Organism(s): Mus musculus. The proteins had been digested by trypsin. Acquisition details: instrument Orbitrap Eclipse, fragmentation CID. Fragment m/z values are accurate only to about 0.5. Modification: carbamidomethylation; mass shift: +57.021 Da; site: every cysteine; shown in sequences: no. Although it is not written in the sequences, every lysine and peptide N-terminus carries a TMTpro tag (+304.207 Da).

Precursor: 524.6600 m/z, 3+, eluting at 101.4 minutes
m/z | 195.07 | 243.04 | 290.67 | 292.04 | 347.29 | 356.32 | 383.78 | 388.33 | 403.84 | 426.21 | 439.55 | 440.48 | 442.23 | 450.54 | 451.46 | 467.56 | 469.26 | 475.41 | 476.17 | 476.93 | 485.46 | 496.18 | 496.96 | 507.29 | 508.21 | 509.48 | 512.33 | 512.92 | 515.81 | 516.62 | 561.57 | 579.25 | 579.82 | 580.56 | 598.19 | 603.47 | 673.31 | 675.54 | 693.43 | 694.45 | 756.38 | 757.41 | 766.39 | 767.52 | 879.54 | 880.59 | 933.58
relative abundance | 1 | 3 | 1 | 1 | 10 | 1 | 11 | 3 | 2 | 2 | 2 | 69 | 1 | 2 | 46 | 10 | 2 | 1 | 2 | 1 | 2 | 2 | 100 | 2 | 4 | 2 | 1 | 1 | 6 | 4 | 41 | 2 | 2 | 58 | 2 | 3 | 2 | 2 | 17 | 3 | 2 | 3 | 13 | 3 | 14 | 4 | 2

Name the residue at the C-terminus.
The residue is lysine (K).

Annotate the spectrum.
| m/z | ion |
|---|---|
| 347.29 | y3²⁺ |
| 383.78 | b4²⁺ |
| 440.48 | b5²⁺ |
| 451.46 | y1 |
| 496.96 | b6²⁺ |
| 561.57 | b7²⁺ |
| 580.56 | y2 |
| 603.47 | b3 |
| 675.54 | y3-H2O |
| 693.43 | y3 |
| 694.45 | y3 13C |
| 766.39 | b4 |
| 767.52 | b4 13C |
| 879.54 | b5 |
| 880.59 | b5 13C |

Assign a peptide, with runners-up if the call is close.
#1 GLQYLLEK 90%

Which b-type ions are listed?
b3, b4, b5, b6 and b7.